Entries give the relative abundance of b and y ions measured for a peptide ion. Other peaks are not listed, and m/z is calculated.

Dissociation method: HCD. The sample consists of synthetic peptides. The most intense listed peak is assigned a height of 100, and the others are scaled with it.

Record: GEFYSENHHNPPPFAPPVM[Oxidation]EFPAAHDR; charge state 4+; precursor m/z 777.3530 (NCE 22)
175.119 -> 5 y1 / 187.071 -> 4 b2 / 333.670 -> 29 y6^2 / 334.140 -> 3 b3 / 407.204 -> 13 y7^2 /
427.205 -> 4 y3 / 471.725 -> 2 y8^2 / 497.203 -> 2 b4 / 498.242 -> 3 y4 / 545.243 -> 18 y9^2 /
569.279 -> 5 y5 / 575.587 -> 4 b15^3 / 598.959 -> 5 y16^3 / 607.938 -> 7 b16^3 / 608.244 -> 52 b10^2 /
631.310 -> 65 y17^3 / 640.288 -> 2 b17^3 / 643.303 -> 2 y11^2 / 656.771 -> 16 b11^2 / 666.332 -> 100 y6 /
669.324 -> 4 y18^3 / 673.311 -> 5 b18^3 / 691.830 -> 37 y12^2 / 705.297 -> 9 b12^2 / 722.323 -> 22 b19^3 /
727.348 -> 2 y13^2 / 760.697 -> 2 y20^3 / 765.337 -> 20 b20^3 / 798.711 -> 2 y21^3 / 813.400 -> 11 y7 /
814.360 -> 11 b21^3 / 827.358 -> 10 b14^2 / 841.726 -> 2 y22^3 / 849.409 -> 15 y15^2 / 862.876 -> 96 b15^2 /
870.736 -> 14 y23^3 / 897.935 -> 15 y16^2 / 911.403 -> 5 b16^2 / 925.091 -> 9 y24^3 / 942.443 -> 12 y8 /
946.462 -> 28 y17^2 / 974.114 -> 4 y25^3 / 978.098 -> 3 b26^3 / 1009.463 -> 38 b18^2 / 1082.981 -> 5 b19^2 /
1089.478 -> 11 y9 / 1101.438 -> 3 b9 / 1147.502 -> 22 b20^2 / 1188.547 -> 2 y10 / 1215.481 -> 29 b10 /
1221.036 -> 7 b21^2 / 1285.599 -> 3 y11 / 1724.745 -> 2 b15

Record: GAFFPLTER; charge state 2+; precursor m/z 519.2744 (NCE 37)
129.066 -> 3 b2 / 175.119 -> 12 y1 / 276.134 -> 20 b3 / 304.162 -> 2 y2 / 308.177 -> 17 y5^2 /
381.711 -> 1 y6^2 / 405.209 -> 9 y3 / 518.293 -> 11 y4 / 615.346 -> 100 y5 / 762.414 -> 17 y6 /
909.483 -> 4 y7

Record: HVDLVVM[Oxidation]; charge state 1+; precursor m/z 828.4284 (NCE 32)
166.053 -> 7 y1 / 237.135 -> 61 b2 / 265.122 -> 23 y2 / 352.162 -> 50 b3 / 364.190 -> 3 y3 /
465.246 -> 96 b4 / 564.314 -> 100 b5 / 592.301 -> 2 y5 / 663.382 -> 38 b6 / 691.370 -> 2 y6

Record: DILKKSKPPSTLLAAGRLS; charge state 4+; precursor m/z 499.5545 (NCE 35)
106.050 -> 5 y1 / 219.134 -> 2 y2 / 229.118 -> 22 b2 / 252.150 -> 10 y5^2 / 287.669 -> 9 y6^2 /
342.202 -> 6 b3 / 344.211 -> 4 y7^2 / 375.235 -> 2 y3 / 432.257 -> 62 y4 / 455.790 -> 2 b8^2 /
470.297 -> 3 b4 / 503.294 -> 90 y5 / 547.832 -> 4 b10^2 / 574.331 -> 100 y6 / 598.356 -> 32 b11^2 /
654.898 -> 64 b12^2 / 655.893 -> 13 y13^2 / 685.424 -> 2 b6 / 687.415 -> 15 y7 / 711.440 -> 16 b13^2 /
746.958 -> 6 b14^2 / 813.519 -> 1 b7

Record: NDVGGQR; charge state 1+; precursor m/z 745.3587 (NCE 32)
175.119 -> 16 y1 / 230.077 -> 10 b2 / 303.178 -> 2 y2 / 329.146 -> 7 b3 / 360.199 -> 1 y3 /
386.167 -> 2 b4 / 417.220 -> 5 y4 / 443.188 -> 2 b5 / 516.289 -> 100 y5 / 571.247 -> 2 b6 /
631.316 -> 2 y6

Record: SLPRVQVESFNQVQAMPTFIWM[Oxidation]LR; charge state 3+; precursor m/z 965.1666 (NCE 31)
175.119 -> 14 y1 / 201.123 -> 12 b2 / 288.203 -> 6 y2 / 435.238 -> 6 y3 / 540.289 -> 15 y8^2 /
621.318 -> 15 y4 / 629.333 -> 7 b11^2 / 681.404 -> 16 b6 / 693.362 -> 42 b12^2 / 734.402 -> 25 y5 /
742.896 -> 20 b13^2 / 780.473 -> 20 b7 / 806.926 -> 5 b14^2 / 842.444 -> 16 b15^2 / 881.470 -> 10 y6 /
909.515 -> 30 b8 / 956.491 -> 5 b17^2 / 982.518 -> 9 y7 / 996.547 -> 20 b9 / 1079.571 -> 100 y8 /
1143.616 -> 19 b10 / 1210.611 -> 24 y9 / 1257.659 -> 23 b11 / 1281.648 -> 25 y10 / 1385.717 -> 17 b12 /
1409.707 -> 26 y11 / 1484.786 -> 14 b13 / 1508.775 -> 6 y12 / 1814.922 -> 5 b16

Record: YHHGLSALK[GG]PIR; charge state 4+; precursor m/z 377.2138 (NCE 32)
175.119 -> 30 y1 / 193.132 -> 12 y3^2 / 219.598 -> 1 b3^2 / 271.176 -> 3 y6^3 / 288.203 -> 12 y2 /
301.130 -> 9 b2 / 304.651 -> 2 b5^2 / 348.167 -> 6 b6^2 / 383.685 -> 18 b7^2 / 385.256 -> 100 y3 /
438.188 -> 6 b3 / 440.227 -> 6 b8^2 / 495.210 -> 4 b4 / 608.294 -> 6 b5 / 627.394 -> 3 y4 /
666.365 -> 8 b11^2 / 695.326 -> 4 b6 / 740.478 -> 1 y5 / 766.363 -> 19 b7 / 879.447 -> 2 b8

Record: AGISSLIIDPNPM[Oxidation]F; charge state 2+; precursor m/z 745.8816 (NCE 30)
242.150 -> 6 b3 / 313.122 -> 7 y2 / 329.182 -> 7 b4 / 410.174 -> 100 y3 / 416.214 -> 5 b5 /
524.217 -> 5 y4 / 529.298 -> 20 b6 / 621.270 -> 23 y5 / 642.382 -> 20 b7 / 736.297 -> 15 y6 /
755.466 -> 5 b8 / 870.493 -> 6 b9 / 1081.589 -> 10 b11

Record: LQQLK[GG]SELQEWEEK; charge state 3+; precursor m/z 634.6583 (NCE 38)
147.113 -> 42 y1 / 242.150 -> 100 b2 / 276.155 -> 45 y2 / 370.208 -> 43 b3 / 405.198 -> 33 y3 /
483.293 -> 13 b4 / 591.277 -> 71 y4 / 710.341 -> 7 y10^2 / 720.320 -> 53 y5 / 848.378 -> 39 y6 /
941.505 -> 5 b7 / 961.463 -> 30 y7 / 1090.505 -> 20 y8 / 1177.537 -> 41 y9 / 1419.675 -> 8 y10

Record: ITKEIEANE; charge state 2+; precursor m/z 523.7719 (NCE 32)
148.060 -> 100 y1 / 215.139 -> 52 b2 / 262.103 -> 68 y2 / 333.140 -> 9 y3 / 343.234 -> 14 b3 /
357.705 -> 5 b6^2 / 393.224 -> 8 b7^2 / 472.277 -> 71 b4 / 585.361 -> 36 b5 / 714.403 -> 44 b6 /
785.440 -> 38 b7 / 832.405 -> 52 y7 / 933.452 -> 50 y8